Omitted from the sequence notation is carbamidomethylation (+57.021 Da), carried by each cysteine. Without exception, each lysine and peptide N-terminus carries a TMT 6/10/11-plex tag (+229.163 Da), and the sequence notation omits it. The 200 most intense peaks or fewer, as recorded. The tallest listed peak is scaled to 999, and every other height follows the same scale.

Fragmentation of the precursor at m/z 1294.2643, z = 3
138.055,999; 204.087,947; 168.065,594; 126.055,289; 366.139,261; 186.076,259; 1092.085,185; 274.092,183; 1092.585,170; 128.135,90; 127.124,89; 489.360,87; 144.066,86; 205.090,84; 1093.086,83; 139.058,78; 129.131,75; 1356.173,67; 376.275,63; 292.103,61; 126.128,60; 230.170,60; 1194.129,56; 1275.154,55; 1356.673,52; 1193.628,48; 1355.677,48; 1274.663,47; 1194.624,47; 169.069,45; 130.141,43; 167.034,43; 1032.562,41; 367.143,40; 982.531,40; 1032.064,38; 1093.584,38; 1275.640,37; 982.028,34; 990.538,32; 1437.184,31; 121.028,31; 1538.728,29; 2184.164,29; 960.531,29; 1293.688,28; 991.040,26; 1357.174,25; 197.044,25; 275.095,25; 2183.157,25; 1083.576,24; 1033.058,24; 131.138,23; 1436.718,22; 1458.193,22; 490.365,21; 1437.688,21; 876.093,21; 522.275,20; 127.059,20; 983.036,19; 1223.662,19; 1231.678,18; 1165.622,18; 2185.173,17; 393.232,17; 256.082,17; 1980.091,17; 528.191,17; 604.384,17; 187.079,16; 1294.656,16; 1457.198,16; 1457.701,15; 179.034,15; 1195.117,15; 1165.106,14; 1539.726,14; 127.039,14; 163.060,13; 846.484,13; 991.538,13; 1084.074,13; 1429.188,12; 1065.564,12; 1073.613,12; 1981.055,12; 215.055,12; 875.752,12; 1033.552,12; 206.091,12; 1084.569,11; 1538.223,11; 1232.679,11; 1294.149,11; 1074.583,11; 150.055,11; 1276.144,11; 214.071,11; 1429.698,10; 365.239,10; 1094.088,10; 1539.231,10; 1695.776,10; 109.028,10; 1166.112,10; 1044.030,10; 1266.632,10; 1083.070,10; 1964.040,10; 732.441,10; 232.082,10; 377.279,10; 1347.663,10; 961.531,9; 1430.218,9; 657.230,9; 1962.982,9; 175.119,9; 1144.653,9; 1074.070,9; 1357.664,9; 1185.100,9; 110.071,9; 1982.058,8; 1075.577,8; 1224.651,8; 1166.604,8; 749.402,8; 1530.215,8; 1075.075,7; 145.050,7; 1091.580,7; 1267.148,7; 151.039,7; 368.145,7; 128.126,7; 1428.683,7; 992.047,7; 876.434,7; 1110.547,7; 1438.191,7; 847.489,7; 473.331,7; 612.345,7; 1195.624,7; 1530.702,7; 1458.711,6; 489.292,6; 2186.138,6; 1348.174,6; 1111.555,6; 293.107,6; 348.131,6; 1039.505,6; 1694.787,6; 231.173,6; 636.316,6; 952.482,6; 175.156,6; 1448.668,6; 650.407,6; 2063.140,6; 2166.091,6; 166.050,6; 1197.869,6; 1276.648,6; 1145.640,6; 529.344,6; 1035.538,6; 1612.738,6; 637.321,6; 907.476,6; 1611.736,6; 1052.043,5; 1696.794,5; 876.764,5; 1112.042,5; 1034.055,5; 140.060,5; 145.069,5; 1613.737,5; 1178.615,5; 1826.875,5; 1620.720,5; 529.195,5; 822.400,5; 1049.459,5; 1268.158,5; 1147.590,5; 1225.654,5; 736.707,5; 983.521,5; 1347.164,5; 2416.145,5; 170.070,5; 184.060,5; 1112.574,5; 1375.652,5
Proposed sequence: YENLSAINNQDIK, glycosylated (about 1899 Da of glycan, composition uncertain), taking the precursor as the M+2 isotope peak
Est. probability: 90%
Fragment annotation:
| m/z | ion |
|---|---|
| 376.28 | y1 |
| 489.36 | y2 |
| 604.38 | y3 |
| 846.48 | y5 |
| 960.53 | y6 |
| 1073.61 | y7 |
| 1231.68 | y9 |
| 393.23 | b1 |
| 522.28 | b2 |
| 365.24 | a1 |
| 138.06 | HexNAc fragment oxonium |
| 144.07 | HexNAc fragment oxonium |
| 168.07 | HexNAc-2H2O oxonium |
| 186.08 | HexNAc-H2O oxonium |
| 204.09 | HexNAc oxonium |
| 366.14 | HexHexNAc oxonium |
| 528.19 | Hex2HexNAc oxonium |
| 990.54 | Y0^2 |
| 1092.09 | Y1^2 |
| 1165.11 | Y1+Fuc^2 |
| 1193.63 | Y2^2 |
| 1355.68 | Y4^2 |
| 1980.09 | Y0 |
| 2183.16 | Y1 |
| 230.17 | tag ion |
| 126.13 | reporter |
| 127.12 | reporter |
| 128.13 | reporter |
| 128.14 | reporter |
| 129.13 | reporter |
| 130.14 | reporter |
| 131.14 | reporter |
| 139.06 | HexNAc fragment oxonium M+1 |
| 140.06 | HexNAc fragment oxonium M+2 |
| 145.07 | HexNAc fragment oxonium M+1 |
| 169.07 | HexNAc-2H2O oxonium M+1 |
| 170.07 | HexNAc-2H2O oxonium M+2 |
| 187.08 | HexNAc-H2O oxonium M+1 |
| 205.09 | HexNAc oxonium M+1 |
| 206.09 | HexNAc oxonium M+2 |
| 231.17 | tag ion M+1 |
| 367.14 | HexHexNAc oxonium M+1 |
| 368.15 | HexHexNAc oxonium M+2 |
| 377.28 | y1 M+1 |
| 490.37 | y2 M+1 |
| 529.20 | Hex2HexNAc oxonium M+1 |
| 847.49 | y5 M+1 |
| 961.53 | y6 M+1 |
| 991.04 | Y0^2 M+1 |
| 991.54 | Y0^2 M+2 |
| 992.05 | Y0^2 M+3 |
| 1092.59 | Y1^2 M+1 |
| 1093.09 | Y1^2 M+2 |
| 1093.58 | Y1^2 M+3 |
| 1194.13 | Y2^2 M+1 |
| 1194.62 | Y2^2 M+2 |
| 1195.12 | Y2^2 M+3 |
| 1232.68 | y9 M+1 |
| 1356.17 | Y4^2 M+1 |
| 1356.67 | Y4^2 M+2 |
| 1357.17 | Y4^2 M+3 |
| 2184.16 | Y1 M+1 |
| 2185.17 | Y1 M+2 |

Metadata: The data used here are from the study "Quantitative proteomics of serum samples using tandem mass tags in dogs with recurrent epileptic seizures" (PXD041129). Origin (species): Canis lupus. The sample: material: serum. Digest: trypsin. Instrument: Q Exactive.